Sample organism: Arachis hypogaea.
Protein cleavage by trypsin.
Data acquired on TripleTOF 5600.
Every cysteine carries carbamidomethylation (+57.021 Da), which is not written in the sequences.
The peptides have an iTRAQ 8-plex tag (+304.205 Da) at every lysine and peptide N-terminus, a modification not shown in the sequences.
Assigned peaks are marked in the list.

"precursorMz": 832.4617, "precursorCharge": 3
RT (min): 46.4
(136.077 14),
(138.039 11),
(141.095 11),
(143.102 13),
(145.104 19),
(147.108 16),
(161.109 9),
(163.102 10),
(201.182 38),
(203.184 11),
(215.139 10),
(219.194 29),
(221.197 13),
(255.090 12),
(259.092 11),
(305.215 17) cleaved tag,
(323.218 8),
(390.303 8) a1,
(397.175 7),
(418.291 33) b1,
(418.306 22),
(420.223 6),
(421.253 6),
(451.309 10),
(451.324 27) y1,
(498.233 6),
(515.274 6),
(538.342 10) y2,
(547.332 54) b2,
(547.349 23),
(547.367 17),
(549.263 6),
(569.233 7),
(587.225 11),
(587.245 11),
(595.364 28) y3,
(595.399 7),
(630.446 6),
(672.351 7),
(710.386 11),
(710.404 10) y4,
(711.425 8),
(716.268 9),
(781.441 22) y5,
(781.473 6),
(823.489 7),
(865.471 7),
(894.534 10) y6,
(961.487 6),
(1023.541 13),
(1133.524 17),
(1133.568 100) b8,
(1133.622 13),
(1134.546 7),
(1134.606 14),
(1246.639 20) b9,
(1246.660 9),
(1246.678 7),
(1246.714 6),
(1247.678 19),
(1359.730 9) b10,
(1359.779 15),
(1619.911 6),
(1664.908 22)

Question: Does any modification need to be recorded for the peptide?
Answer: No, nothing to report.

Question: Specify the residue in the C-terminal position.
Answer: Lysine, i.e. K.

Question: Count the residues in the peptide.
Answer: Length: 18 residues.

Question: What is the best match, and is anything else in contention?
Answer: IEPTSEGDILLELADGSK
Probability correct: 0.99
Competing matches: -

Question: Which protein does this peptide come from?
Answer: FAD-binding domain-containing protein (Ahy_A03g016771, A0A445E4A6), residues 175 to 192 (not unique: other genes encoding it, 1).

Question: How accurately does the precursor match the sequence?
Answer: From the calculated m/z, 832.4615, an error of +0.2 ppm follows.

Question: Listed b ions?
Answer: b1, b2, b8, b9 and b10.

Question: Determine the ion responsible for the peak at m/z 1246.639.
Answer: The identity of the m/z 1246.639 peak is b9: the first 9 residues (IEPTSEGDI), charge 1+.